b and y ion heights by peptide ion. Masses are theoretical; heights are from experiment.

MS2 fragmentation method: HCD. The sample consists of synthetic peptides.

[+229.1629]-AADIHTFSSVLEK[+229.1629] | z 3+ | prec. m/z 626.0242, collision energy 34
[301.207, 0.03] "b1"
[369.211, 0.65] "b5++"
[376.276, 0.53] "y1"
[419.735, 0.84] "b6++"
[446.271, 0.02] "y6++"
[487.271, 0.96] "b3"
[493.269, 0.16] "b7++"
[505.318, 0.51] "y2"
[536.785, 0.29] "b8++"
[580.301, 0.14] "b9++"
[600.355, 0.64] "b4"
[618.402, 1.00] "y3"
[629.835, 0.09] "b10++"
[638.859, 0.03] "y9++"
[695.401, 0.05] "y10++"
[717.471, 0.34] "y4"
[737.414, 0.16] "b5"
[788.433, 0.05] "y12++"
[804.503, 0.35] "y5"
[838.462, 0.04] "b6"
[891.535, 0.43] "y6"
[1038.603, 0.22] "y7"
[1139.651, 0.13] "y8"

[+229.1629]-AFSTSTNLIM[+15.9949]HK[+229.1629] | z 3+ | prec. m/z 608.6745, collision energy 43
[257.171, 0.17] "y2++"
[301.207, 0.17] "b1"
[376.276, 1.00] "y1"
[448.276, 0.17] "b2"
[513.335, 0.50] "y2"
[535.308, 0.17] "b3"
[636.355, 0.17] "b4"
[723.387, 0.17] "b5"
[824.435, 0.17] "b6"
[938.478, 0.33] "b7"

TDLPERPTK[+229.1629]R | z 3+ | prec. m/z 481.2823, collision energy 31
[175.119, 0.29] "y1"
[217.082, 0.41] "b2"
[330.166, 0.06] "b3"
[365.742, 0.18] "y4++"
[443.793, 0.24] "y5++"
[556.841, 1.00] "y7++"
[613.383, 0.24] "y8++"
[634.364, 0.24] "b9++"
[670.896, 0.12] "y9++"

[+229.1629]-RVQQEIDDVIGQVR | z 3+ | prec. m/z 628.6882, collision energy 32
[175.119, 0.21] "y1"
[193.639, 0.04] "b1++"
[243.174, 0.01] "b2++"
[274.187, 0.03] "y2"
[286.679, 0.02] "y5++"
[307.203, 0.08] "b3++"
[371.232, 0.06] "b4++"
[386.271, 0.02] "b1"
[402.246, 0.03] "y3"
[435.753, 0.42] "b5++"
[459.267, 0.28] "y4"
[485.340, 0.02] "b2"
[492.295, 0.13] "b6++"
[549.809, 0.49] "b7++"
[572.352, 0.31] "y5"
[607.322, 1.00] "b8++"
[613.398, 0.03] "b3"
[656.857, 0.35] "b9++"
[671.420, 0.31] "y6"
[713.399, 0.12] "b10++"
[741.909, 0.08] "b11++"
[786.447, 0.27] "y7"
[805.939, 0.10] "b12++"
[855.473, 0.04] "b13++"
[870.500, 0.04] "b5"
[901.474, 0.24] "y8"
[1014.558, 0.10] "y9"
[1098.610, 0.01] "b7"
[1143.600, 0.03] "y10"
[1213.637, 0.04] "b8"
[1271.659, 0.01] "y11"
[1312.706, 0.02] "b9"

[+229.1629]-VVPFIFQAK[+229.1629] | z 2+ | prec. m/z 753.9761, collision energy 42
[329.239, 1.00] "b1"
[376.276, 0.46] "y1"
[428.307, 0.47] "b2"
[447.313, 0.27] "y2"
[525.360, 0.03] "b3"
[575.371, 0.16] "y3"
[672.428, 0.12] "b4"
[722.440, 0.23] "y4"
[785.512, 0.06] "b5"
[835.524, 0.08] "y5"
[932.581, 0.03] "b6"
[982.592, 0.03] "y6"
[1060.639, 0.04] "b7"
[1079.645, 0.23] "y7"
[1178.714, 0.04] "y8"

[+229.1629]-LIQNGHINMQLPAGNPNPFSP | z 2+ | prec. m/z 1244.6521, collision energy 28
[203.103, 0.06] "y2"
[447.224, 0.35] "y4"
[456.338, 0.06] "b2"
[658.320, 0.55] "y6"
[689.877, 0.07] "b10++"
[698.440, 0.08] "b4"
[746.419, 0.29] "b11++"
[772.362, 0.06] "y7"
[829.384, 0.07] "y8"
[830.464, 0.05] "b13++"
[892.520, 0.12] "b6"
[915.996, 0.69] "b15++"
[997.474, 0.74] "y10"
[1005.604, 0.23] "b7"
[1021.544, 0.92] "b17++"
[1070.070, 0.08] "b18++"
[1110.558, 0.14] "y11"
[1119.647, 0.12] "b8"
[1143.604, 0.40] "b19++"
[1187.120, 0.59] "b20++"
[1250.688, 0.12] "b9"
[1378.746, 0.39] "b10"
[1491.830, 1.00] "b11"
[1659.920, 0.10] "b13"
[1830.985, 0.18] "b15"

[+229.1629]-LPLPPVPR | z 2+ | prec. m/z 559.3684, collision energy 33
[175.119, 0.06] "y1"
[272.172, 0.09] "y2"
[283.176, 0.06] "y5++"
[343.254, 1.00] "b1"
[440.307, 0.03] "b2"
[468.293, 0.02] "y4"
[553.391, 0.24] "b3"
[565.346, 0.18] "y5"
[650.444, 0.01] "b4"
[678.430, 0.01] "y6"
[775.482, 0.91] "y7"
[846.565, 0.11] "b6"

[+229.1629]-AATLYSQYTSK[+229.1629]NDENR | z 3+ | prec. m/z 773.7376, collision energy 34
[175.119, 0.42] "y1"
[289.162, 0.81] "y2"
[301.207, 0.43] "b1"
[372.244, 0.31] "b2"
[418.204, 1.00] "y3"
[473.292, 0.34] "b3"
[502.770, 0.06] "y6++"
[533.231, 0.09] "y4"
[546.286, 0.10] "y7++"
[586.376, 0.66] "b4"
[596.810, 0.14] "y8++"
[647.274, 0.09] "y5"
[678.341, 0.16] "y9++"
[749.440, 0.37] "b5"
[785.887, 0.14] "y11++"
[836.472, 0.17] "b6"
[836.969, 0.09] "b11++"
[867.418, 0.14] "y12++"
[893.991, 0.07] "b12++"
[923.960, 0.08] "y13++"
[951.504, 0.52] "b13++"
[964.530, 0.17] "b7"
[974.484, 0.13] "y14++"
[1004.532, 0.03] "y6"
[1010.003, 0.17] "y15++"
[1016.025, 0.20] "b14++"
[1073.047, 0.23] "b15++"
[1091.564, 0.07] "y7"
[1127.593, 0.05] "b8"
[1192.612, 0.08] "y8"
[1355.675, 0.05] "y9"

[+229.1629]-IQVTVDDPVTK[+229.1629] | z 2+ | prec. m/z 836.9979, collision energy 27
[343.254, 0.24] "b1"
[376.276, 0.13] "y1"
[471.313, 0.20] "b2"
[477.323, 0.14] "y2"
[570.381, 0.18] "b3"
[671.429, 0.10] "b4"
[673.445, 1.00] "y4"
[770.497, 0.07] "b5"
[788.472, 0.18] "y5"
[885.524, 0.20] "b6"
[903.498, 0.09] "y6"
[1000.551, 0.60] "b7"
[1002.567, 0.09] "y7"
[1103.615, 0.09] "y8"
[1196.672, 0.03] "b9"
[1202.683, 0.04] "y9"
[1330.742, 0.06] "y10"

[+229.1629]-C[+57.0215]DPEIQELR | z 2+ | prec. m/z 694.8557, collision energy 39
[175.119, 0.51] "y1"
[288.203, 0.58] "y2"
[390.201, 0.22] "b1"
[417.246, 0.04] "y3"
[505.228, 1.00] "b2"
[545.304, 0.05] "y4"
[602.281, 0.03] "b3"
[658.388, 0.15] "y5"
[731.323, 0.35] "b4"
[787.431, 0.01] "y6"
[844.407, 0.13] "b5"
[884.484, 0.80] "y7"
[972.466, 0.06] "b6"
[999.511, 0.02] "y8"
[1101.508, 0.07] "b7"

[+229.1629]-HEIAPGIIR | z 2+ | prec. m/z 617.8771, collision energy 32
[175.119, 1.00] "y1"
[288.203, 0.16] "y2"
[367.229, 0.43] "b1"
[417.737, 0.19] "b6++"
[474.279, 0.05] "b7++"
[496.272, 0.48] "b2"
[530.821, 0.06] "b8++"
[555.361, 0.21] "y5"
[609.356, 0.78] "b3"
[626.398, 0.21] "y6"
[680.393, 0.52] "b4"
[739.482, 0.47] "y7"
[834.467, 0.23] "b6"
[868.525, 0.60] "y8"
[947.551, 0.30] "b7"
[1060.635, 0.28] "b8"

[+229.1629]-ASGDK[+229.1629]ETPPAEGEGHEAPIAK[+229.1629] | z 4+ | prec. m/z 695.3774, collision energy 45
[301.207, 0.15] "b1"
[329.228, 0.04] "y4++"
[376.276, 0.55] "y1"
[388.239, 0.08] "b2"
[445.261, 0.04] "b3"
[447.313, 0.97] "y2"
[459.276, 0.16] "b5++"
[523.798, 0.50] "b6++"
[560.288, 0.47] "b4"
[560.397, 0.21] "y3"
[574.322, 0.78] "b7++"
[622.848, 0.11] "b8++"
[641.327, 0.01] "b15+++"
[657.450, 1.00] "y4"
[671.374, 0.06] "b9++"
[706.893, 0.29] "b10++"
[728.487, 0.33] "y5"
[771.414, 0.27] "b11++"
[799.925, 0.24] "b12++"
[816.433, 0.01] "y14++"
[857.529, 0.10] "y6"
[864.446, 0.23] "b13++"
[892.957, 0.26] "b14++"
[917.546, 0.04] "b5"
[1046.588, 0.13] "b6"
[1147.636, 0.14] "b7"